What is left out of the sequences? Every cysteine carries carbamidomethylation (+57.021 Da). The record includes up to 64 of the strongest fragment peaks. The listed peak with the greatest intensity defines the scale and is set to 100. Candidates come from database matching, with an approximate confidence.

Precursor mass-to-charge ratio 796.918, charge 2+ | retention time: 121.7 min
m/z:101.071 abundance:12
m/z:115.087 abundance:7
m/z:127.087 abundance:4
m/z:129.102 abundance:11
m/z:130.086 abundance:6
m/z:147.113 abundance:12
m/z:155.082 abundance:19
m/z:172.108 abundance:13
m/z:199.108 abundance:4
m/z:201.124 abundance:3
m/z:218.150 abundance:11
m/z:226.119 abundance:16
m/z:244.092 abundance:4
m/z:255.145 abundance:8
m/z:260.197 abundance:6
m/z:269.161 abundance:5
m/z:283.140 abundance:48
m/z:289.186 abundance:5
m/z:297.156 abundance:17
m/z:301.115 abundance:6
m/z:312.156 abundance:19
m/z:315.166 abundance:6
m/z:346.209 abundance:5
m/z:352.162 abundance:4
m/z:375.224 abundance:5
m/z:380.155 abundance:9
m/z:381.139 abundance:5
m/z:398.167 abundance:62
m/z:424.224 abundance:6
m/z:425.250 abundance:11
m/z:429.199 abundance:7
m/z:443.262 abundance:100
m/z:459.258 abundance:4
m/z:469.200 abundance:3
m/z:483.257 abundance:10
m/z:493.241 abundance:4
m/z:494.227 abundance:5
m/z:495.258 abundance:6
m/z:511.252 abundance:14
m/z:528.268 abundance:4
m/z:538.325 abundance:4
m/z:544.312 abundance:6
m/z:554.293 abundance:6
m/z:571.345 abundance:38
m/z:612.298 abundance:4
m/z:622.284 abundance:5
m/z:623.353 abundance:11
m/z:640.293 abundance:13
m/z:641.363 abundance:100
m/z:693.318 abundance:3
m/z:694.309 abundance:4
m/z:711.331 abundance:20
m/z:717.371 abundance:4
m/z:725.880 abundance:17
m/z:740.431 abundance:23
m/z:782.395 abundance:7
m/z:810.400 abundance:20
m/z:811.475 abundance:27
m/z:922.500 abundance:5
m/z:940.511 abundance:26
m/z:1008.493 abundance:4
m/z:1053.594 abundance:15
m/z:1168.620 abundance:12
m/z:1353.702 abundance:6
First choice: AAPGQDLEAVPTPGAAK
Match probability: 99%
Modified residues: none
Elemental formula: C69H113N19O24
Share of listed intensity explained: 73%
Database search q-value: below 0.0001
Order not fixed by the main ion series: none
Peak annotations: y1+ at 147.113 | y2+ at 218.150 | y3+ at 289.186 | y4+ at 346.209 | y5+ at 443.262 | y6+ at 544.312 | y7+ at 641.363 | y8+ at 740.431 | y9+ at 811.475 | y10+ at 940.511 | y11+ at 1053.594 | y12+ at 1168.620 | y14+ at 1353.702 | y15++ at 725.880 | b4+ at 297.156 | y1-H2O+ at 129.102 | y1-NH3+ at 130.086 | y2-NH3+ at 201.124 | y7-H2O+ at 623.353 | y10-H2O+ at 922.500 | y15-NH3++ at 717.371 | a2+ at 115.087 | a4+ at 269.161 | int. PG-CO at 127.087 | int. PG at 155.082 | int. PT at 199.108 | int. APG at 226.119 | int. QD at 244.092 | int. PGQ at 283.140 | int. GQD at 301.115 | int. PGQD at 398.167 | int. DLEA at 429.199 | int. PTPGAA at 495.258 | int. PGQDL at 511.252 | int. PGQDLE at 640.293 | imm(Q) at 101.071

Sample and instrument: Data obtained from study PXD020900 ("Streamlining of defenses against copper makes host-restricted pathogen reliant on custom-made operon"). Material from Bordetella bronchiseptica was analysed. Recorded for this sample: material: cells; medium: Stainer-Scholte medium. enzyme=trypsin. Instrument of acquisition: Q Exactive.